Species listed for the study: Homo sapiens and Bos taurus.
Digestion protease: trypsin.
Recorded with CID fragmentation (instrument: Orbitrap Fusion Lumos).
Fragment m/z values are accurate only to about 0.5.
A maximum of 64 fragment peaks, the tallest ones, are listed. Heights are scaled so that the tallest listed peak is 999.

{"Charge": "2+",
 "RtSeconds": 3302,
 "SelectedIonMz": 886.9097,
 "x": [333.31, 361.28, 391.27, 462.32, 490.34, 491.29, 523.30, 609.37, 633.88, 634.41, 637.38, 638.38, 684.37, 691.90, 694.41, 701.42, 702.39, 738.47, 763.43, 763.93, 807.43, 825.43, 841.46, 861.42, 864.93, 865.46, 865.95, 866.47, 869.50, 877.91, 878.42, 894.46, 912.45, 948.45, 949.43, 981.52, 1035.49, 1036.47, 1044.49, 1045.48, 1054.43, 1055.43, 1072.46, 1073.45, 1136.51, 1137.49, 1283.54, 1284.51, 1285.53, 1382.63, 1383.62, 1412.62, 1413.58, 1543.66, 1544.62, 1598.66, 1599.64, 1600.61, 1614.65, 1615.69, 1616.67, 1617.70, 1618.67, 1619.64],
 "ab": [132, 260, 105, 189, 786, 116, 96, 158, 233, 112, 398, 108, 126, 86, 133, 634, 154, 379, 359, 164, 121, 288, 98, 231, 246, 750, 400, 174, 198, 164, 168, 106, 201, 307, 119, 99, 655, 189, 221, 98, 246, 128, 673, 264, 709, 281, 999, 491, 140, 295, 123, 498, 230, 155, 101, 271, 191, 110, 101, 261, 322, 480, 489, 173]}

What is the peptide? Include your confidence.
  (+229.16)-MEFTSSC(+57.02)PNVSER [0.99]

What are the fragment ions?
* 391.27 = y3
* 490.34 = y4
* 701.42 = y6
* 861.42 = y7
* 948.45 = y8
* 1035.49 = y9
* 1136.51 = y10
* 1283.54 = y11
* 1412.62 = y12
* 361.28 = b1
* 637.38 = b3
* 738.47 = b4
* 825.43 = b5
* 912.45 = b6
* 1072.46 = b7
* 1382.63 = b10
* 1598.66 = b12
* 684.37 = y6-NH3
* 807.43 = b5-H2O
* 894.46 = b6-H2O
* 1054.43 = b7-H2O
* 333.31 = a1
* 462.32 = a2
* 609.37 = a3
* 1044.49 = a7
* 877.91 = parent-H2O++
* 491.29 = y4 isotope
* 638.38 = b3 isotope
* 702.39 = y6 isotope
* 949.43 = y8 isotope
* 1036.47 = y9 isotope
* 1055.43 = b7-H2O isotope
* 1073.45 = b7 isotope
* 1137.49 = y10 isotope
* 1284.51 = y11 isotope
* 1383.62 = b10 isotope
* 1413.58 = y12 isotope
* 1599.64 = b12 isotope

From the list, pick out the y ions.
y3, y4, y6, y7, y8, y9, y10, y11 and y12.

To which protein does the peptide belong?
Beta-crystallin A3 (CRYBA1, P05813, Homo sapiens), residues 46 to 58 (other genes whose proteins hold it: 1).

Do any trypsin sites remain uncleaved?
No missed cleavages.

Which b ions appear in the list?
b1, b3, b4, b5, b6, b7, b10 and b12.